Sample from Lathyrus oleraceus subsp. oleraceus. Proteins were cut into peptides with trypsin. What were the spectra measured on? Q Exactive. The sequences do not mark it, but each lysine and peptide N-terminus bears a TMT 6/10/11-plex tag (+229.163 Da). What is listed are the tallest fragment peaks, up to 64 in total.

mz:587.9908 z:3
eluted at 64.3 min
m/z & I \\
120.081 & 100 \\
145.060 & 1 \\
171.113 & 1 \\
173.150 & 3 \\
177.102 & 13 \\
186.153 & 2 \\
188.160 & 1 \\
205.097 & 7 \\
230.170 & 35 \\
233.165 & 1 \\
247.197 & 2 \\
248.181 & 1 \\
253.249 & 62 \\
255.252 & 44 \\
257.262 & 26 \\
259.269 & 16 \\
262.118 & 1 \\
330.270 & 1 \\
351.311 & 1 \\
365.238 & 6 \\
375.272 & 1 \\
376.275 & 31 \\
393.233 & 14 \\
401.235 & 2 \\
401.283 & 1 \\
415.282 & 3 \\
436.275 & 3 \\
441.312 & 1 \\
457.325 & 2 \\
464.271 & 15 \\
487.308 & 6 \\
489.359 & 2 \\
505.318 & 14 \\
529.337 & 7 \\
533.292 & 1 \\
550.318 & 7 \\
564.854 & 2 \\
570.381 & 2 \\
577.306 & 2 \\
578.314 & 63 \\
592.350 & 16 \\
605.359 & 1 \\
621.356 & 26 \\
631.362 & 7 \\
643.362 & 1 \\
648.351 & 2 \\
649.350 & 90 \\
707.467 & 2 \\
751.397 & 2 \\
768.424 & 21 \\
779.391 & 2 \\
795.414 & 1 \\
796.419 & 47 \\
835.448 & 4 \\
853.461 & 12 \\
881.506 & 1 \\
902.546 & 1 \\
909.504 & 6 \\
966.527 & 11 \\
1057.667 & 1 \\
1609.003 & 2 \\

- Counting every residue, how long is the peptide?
  Peptide length = 12 residues.

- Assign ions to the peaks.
  376.275: y1, 505.318: y2, 592.350: y3, 853.461: y6, 393.233: b1, 464.271: b2, 578.314: b3, 649.350: b4, 796.419: b5, 909.504: b6, 966.527: b7, 487.308: y2-H2O, 631.362: y4-H2O, 835.448: y6-H2O, 779.391: b5-NH3, 365.238: a1, 436.275: a2, 550.318: a3, 621.356: a4, 768.424: a5, 881.506: a6, 145.060: int(GS), 171.113: int(LG), 177.102: int(GF-CO), 205.097: int(GF), 262.118: int(GFG), 120.081: imm(F), 230.170: tag ion

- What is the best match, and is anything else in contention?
  YANAFLGFGSEK (secure, 99%)

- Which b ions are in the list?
  b1, b2, b3, b4, b5, b6 and b7.

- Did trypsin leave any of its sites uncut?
  Zero.

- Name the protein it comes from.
  Lactoylglutathione lyase (KIW84_014886, A0A9D5BP87, Pisum sativum), residues 58 to 69.